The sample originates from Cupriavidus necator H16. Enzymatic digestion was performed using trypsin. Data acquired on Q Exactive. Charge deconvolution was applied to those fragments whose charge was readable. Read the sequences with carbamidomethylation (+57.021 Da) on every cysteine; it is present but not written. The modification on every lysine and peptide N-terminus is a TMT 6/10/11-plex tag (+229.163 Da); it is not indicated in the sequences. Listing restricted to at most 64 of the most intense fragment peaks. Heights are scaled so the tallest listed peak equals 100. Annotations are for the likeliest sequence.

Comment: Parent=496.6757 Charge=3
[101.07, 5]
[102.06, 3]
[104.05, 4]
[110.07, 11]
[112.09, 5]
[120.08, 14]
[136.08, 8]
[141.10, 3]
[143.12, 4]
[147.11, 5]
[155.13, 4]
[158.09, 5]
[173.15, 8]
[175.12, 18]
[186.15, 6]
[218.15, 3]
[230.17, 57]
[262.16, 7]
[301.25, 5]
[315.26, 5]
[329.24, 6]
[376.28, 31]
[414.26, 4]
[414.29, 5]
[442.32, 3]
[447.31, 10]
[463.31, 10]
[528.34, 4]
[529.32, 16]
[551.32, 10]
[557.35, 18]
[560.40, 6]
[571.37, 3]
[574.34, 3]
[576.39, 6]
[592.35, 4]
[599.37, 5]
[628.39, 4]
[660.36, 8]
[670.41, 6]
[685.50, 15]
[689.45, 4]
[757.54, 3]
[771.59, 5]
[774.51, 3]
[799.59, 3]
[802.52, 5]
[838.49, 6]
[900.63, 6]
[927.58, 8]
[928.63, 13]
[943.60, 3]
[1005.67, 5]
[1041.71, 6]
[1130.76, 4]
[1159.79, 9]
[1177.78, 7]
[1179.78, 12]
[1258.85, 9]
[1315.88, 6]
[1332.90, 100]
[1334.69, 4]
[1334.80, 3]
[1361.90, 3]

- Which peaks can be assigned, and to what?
  376.28 → y1
447.31 → y2
560.40 → y3
689.45 → y4
802.52 → y5
1159.79 → y6
329.24 → b1
799.59 → b3
928.63 → b4
1041.71 → b5
301.25 → a1
771.59 → a3
900.63 → a4
102.06 → E immonium
230.17 → tag ion

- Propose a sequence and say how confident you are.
  VKLEIAK
ID confidence: 0.99